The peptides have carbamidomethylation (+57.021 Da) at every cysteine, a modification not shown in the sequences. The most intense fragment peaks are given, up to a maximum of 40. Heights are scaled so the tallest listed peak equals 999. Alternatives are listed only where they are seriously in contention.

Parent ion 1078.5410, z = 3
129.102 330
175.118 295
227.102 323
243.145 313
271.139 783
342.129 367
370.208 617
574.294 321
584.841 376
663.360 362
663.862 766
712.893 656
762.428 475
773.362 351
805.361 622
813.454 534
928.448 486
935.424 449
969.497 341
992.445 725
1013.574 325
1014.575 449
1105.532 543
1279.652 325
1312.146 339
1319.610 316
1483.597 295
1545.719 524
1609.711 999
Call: GGGVVLEPIM[+15.9949]KVEVVTPEDYLGDVM[+15.9949]GDLNR [0.90]
Precursor mass error: +0.5 ppm
Explained intensity: 70%
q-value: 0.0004
Residues whose order the peaks leave open: G1-V4, L6-M10, K11-E13, P17-Y20, D23-M25, G26-N29
Peak annotations: y1 at 175.12; EP internal at 227.10; a4 at 243.15; b4 at 271.14; PED internal at 342.13; b5 at 370.21; y5 at 574.29; b13(2+) at 663.36; b14(2+) at 712.89; b15(2+) at 762.43; y14-64(2+) at 773.36; y14(2+) at 805.36; y9-64 at 928.45; y8 at 935.42; b10 at 969.50; y9 at 992.45; y10 at 1105.53; y14-64 at 1545.72; y14 at 1609.71

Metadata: Sample details: material: biological traces on historical clothing; extract: SDS-PAGE single band, trypsin digest. For digestion, trypsin was used. The instrument in this experiment was Orbitrap Astral.